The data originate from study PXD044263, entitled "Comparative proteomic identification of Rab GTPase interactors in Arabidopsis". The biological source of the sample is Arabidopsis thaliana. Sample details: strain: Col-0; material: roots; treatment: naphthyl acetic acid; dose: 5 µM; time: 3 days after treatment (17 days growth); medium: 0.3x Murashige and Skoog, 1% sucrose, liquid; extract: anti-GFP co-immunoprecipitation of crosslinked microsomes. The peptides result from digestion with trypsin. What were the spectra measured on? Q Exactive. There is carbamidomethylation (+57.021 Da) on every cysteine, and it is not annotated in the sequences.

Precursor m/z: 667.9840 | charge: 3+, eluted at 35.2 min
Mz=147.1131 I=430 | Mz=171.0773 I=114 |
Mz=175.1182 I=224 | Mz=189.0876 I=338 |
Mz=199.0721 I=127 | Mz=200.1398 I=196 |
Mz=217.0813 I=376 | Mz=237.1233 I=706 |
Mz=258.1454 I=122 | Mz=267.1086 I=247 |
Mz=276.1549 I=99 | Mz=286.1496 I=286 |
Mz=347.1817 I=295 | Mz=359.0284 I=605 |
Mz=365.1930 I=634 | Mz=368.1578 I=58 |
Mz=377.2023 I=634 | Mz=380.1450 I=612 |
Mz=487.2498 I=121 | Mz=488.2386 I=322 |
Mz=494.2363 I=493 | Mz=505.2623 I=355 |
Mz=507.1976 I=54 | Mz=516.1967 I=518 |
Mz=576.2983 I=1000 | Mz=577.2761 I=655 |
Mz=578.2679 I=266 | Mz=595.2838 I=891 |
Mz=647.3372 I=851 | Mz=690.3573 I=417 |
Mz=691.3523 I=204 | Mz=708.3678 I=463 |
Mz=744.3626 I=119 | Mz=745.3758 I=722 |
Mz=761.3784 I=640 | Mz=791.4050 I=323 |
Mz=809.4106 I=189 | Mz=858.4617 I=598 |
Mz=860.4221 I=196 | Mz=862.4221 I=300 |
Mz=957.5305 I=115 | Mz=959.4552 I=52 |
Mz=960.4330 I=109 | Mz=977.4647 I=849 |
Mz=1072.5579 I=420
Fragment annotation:
m/z 147.1131: y1 +K
m/z 276.1549: y2 +E
m/z 377.2023: y3 +T
m/z 505.2623: y4 +Q
m/z 576.2983: y5 +A
m/z 647.3372: y6 +A
m/z 761.3784: y7 +N
m/z 862.4221: y8 +T
m/z 365.1930: b3 +NLH
m/z 494.2363: b4 +E
m/z 595.2838: b5 +T
m/z 708.3678: b6 +L
m/z 809.4106: b7 +T
m/z 258.1454: y2-H2O
m/z 487.2498: y4-H2O
m/z 488.2386: y4-NH3
m/z 960.4330: y9-NH3
m/z 347.1817: b3-H2O
m/z 577.2761: b5-H2O
m/z 690.3573: b6-H2O
m/z 791.4050: b7-H2O
m/z 200.1398: a2
m/z 171.0773: internal TS-H2O
m/z 189.0876: internal TS
m/z 199.0721: internal SE-H2O
m/z 217.0813: internal SE
m/z 267.1086: internal HE
m/z 368.1578: internal HET
Rank 1: NLHETLTSEDTNAAQTEK
Match confidence: 99%
Other contenders: n/a
PTMs: none
Monoisotopic mass: 2000.9287 Da
Order not shown by the fragments: N1-H3, S8-D10